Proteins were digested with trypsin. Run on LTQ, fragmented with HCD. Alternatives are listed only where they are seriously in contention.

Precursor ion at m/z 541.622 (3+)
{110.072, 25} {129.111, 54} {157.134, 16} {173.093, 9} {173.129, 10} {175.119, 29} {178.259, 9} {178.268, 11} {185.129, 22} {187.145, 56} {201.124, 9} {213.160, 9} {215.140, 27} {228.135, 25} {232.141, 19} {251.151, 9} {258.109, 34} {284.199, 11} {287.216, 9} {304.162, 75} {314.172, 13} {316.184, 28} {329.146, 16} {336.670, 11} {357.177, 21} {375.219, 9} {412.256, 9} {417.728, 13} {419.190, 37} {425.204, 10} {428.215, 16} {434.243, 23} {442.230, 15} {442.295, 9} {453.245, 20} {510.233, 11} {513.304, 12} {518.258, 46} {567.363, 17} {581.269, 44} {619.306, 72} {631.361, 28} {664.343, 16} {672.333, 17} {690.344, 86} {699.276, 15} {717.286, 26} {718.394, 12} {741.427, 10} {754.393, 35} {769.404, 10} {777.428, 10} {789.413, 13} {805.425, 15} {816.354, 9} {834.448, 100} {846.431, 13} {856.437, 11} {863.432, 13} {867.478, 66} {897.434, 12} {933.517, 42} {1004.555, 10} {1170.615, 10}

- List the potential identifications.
  TTLHPNLGVATVDER, probability 99%

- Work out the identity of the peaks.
  110.072 imm. H, 173.093 int AT, 173.129 int TV-CO, 175.119 y1+, 187.145 int TL-CO, 201.124 int TV, 215.140 int TL, 228.135 int NL, 251.151 int LH, 304.162 y2+, 316.184 b3+, 336.670 y6-H2O++, 417.728 b8++, 419.190 y3+, 453.245 b4+, 518.258 y4+, 619.306 y5+, 664.343 b6+, 672.333 y6-H2O+, 690.344 y6+, 777.428 b7+, 789.413 y7+, 834.448 b8+, 846.431 y8+, 933.517 b9+, 1004.555 b10+, 1170.615 y11+

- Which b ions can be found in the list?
  b3, b4, b6, b7, b8, b9 and b10.